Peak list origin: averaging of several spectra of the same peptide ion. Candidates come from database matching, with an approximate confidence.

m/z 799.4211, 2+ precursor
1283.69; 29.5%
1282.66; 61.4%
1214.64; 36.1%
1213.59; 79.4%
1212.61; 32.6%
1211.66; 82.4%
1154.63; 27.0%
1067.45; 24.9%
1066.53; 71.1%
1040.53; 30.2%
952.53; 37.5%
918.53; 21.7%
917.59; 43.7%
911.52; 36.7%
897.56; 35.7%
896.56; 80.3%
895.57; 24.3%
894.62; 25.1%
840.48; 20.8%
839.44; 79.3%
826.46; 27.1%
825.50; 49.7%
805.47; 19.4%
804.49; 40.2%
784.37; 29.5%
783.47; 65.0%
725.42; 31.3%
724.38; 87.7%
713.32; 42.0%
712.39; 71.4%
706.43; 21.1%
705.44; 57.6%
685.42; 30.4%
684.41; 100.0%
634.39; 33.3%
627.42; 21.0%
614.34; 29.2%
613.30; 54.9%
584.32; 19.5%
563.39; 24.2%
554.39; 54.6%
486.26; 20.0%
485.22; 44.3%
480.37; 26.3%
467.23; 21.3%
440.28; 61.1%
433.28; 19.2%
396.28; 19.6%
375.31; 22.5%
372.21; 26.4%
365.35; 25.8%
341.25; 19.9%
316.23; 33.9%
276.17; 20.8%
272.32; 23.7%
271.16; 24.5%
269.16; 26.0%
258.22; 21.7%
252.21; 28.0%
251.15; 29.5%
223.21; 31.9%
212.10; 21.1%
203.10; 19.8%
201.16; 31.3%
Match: ALMAGNEQVGFDL[+6.0201]VK - 99%
Organism: Escherichia coli
Assigned peaks: 365.35 = y3, 480.37 = y4, 627.42 = y5, 684.41 = y6, 783.47 = y7, 911.52 = y8, 1040.53 = y9, 1154.63 = y10, 1211.66 = y11, 1282.66 = y12, 316.23 = b3, 685.42 = y6 M+1, 784.37 = y7 M+1, 1212.61 = y11 M+1, 1283.69 = y12 M+1

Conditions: Taxonomy: Escherichia coli. Fragmented using HCD. MS2 resolution: low (0.5 m/z tolerance).